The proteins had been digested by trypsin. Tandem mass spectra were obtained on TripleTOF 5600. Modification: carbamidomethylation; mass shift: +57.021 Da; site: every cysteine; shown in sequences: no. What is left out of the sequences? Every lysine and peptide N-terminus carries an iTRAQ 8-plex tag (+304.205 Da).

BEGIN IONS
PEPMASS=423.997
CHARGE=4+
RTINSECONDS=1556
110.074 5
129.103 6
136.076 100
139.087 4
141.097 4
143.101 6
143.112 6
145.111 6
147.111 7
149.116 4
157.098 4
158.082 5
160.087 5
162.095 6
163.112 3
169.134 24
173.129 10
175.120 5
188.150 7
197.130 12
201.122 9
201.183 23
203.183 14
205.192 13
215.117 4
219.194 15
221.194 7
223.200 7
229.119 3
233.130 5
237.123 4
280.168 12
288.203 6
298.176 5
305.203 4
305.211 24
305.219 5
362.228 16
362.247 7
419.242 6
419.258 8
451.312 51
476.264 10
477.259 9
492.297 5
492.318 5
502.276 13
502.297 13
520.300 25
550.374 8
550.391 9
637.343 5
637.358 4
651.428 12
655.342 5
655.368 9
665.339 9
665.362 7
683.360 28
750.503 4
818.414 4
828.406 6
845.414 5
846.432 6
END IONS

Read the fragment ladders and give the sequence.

In neutral form, the 4+ precursor at m/z 423.997 has a mass of 1691.959 Da.

y ladder as read from the C-terminus, with water plus a proton (19.018) as the base:
y1 451.312: +432.294 = K(+304.21)
y2 550.391: +99.079 = V
y3 651.428: +101.037 = T
y4 750.503: +99.075 = V
Gap from the last y ion to MH+: 942.46 = a gap (residues unknown)

Starting from a proton (1.007), the b series reads from the N-terminus:
b1 362.228: +361.221 = G with the terminal +304.21
b2 419.258: +57.030 = G
b3 520.300: +101.042 = T
b4 683.360: +163.060 = Y
b5 846.432: +163.072 = Y

Given the precursor mass, the b ion at 846.432 and the y ion at 750.503 break bonds that are 97.04 apart: P

The matching sequence is GGTYYPVTVK, which has a calculated mass of 1691.971 Da.

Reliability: almost certain, 99%
Fragment annotation: 451.312 = y1 | 550.391 = y2 | 651.428 = y3 | 750.503 = y4 | 362.228 = b1 | 419.258 = b2 | 520.300 = b3 | 683.360 = b4 | 846.432 = b5 | 502.297 = b3-H2O | 665.362 = b4-H2O | 828.406 = b5-H2O | 492.297 = a3 | 655.368 = a4 | 173.129 = int(VT-CO) | 201.122 = int(VT) | 298.176 = int(PVT) | 136.076 = immonium Y | 305.211 = whole tag